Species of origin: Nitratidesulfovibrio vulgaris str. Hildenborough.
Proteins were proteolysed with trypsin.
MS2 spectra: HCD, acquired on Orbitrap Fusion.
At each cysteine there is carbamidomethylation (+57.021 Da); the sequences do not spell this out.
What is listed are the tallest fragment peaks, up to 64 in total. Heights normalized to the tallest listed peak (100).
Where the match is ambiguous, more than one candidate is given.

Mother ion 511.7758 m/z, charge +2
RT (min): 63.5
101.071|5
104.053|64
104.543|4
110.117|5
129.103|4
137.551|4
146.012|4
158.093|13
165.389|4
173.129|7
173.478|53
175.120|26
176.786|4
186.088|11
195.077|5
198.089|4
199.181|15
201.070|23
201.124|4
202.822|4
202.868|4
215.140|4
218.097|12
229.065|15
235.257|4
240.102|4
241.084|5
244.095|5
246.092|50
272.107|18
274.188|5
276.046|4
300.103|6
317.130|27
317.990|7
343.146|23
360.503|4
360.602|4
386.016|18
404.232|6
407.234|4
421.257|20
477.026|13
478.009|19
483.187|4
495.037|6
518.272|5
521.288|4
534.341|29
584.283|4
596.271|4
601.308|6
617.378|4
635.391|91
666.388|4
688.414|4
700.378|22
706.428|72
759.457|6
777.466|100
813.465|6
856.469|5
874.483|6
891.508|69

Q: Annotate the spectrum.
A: immonium M (104.053); y1-NH3 (158.093); y1 (175.120); NA internal (186.088); TL internal (215.140); a2 (218.097); b2-NH3 (229.065); b2 (246.092); y2 (274.188); b3-NH3 (300.103); b3 (317.130); y3-NH3 (404.232); y3 (421.257); y4 (534.341); b6-H2O (584.283); y5-H2O (617.378); y5 (635.391); y6-H2O (688.414); y6 (706.428); y7-H2O (759.457); y7 (777.466); y8-NH3 (874.483); y8 (891.508)

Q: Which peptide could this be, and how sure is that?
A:
1. MNAATLFVR, probability 99%